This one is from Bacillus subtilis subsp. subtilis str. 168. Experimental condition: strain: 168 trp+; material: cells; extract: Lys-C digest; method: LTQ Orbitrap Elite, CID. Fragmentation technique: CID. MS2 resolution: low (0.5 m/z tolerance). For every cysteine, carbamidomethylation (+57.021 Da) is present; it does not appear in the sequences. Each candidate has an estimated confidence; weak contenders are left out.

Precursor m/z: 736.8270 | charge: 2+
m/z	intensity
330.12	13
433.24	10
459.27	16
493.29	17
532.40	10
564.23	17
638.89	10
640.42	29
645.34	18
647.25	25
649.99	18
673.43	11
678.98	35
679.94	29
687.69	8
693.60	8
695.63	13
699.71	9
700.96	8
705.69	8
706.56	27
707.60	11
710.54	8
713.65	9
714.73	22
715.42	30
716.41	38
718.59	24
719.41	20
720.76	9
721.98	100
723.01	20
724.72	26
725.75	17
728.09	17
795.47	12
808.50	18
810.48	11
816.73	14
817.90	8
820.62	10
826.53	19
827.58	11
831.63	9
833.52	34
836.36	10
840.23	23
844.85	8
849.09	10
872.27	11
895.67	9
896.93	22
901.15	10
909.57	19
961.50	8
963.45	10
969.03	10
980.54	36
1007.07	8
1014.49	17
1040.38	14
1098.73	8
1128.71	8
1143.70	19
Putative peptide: [Carbamyl]-ASGAYFWDVDGNK
Assignment confidence: 0.85
Chemical formula: C66H89N17O22
Theoretical neutral mass: 1471.6368 Da
Matched intensity: 21%
Cleavages seen: 6 of 12
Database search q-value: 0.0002
Protein's organism: Bacillus subtilis
Neutral mass: 1471.639 Da
Order taken from the database: A1-A4, D10-K13
Labelled peaks:
* 330.12 = b4
* 433.24 = y4
* 493.29 = b5
* 532.40 = y5
* 640.42 = b6
* 728.09 = precursor-H2O^2
* 808.50 = b7-H2O
* 826.53 = b7
* 827.58 = b7 M+1
* 833.52 = y7
* 980.54 = y8
* 1143.70 = y9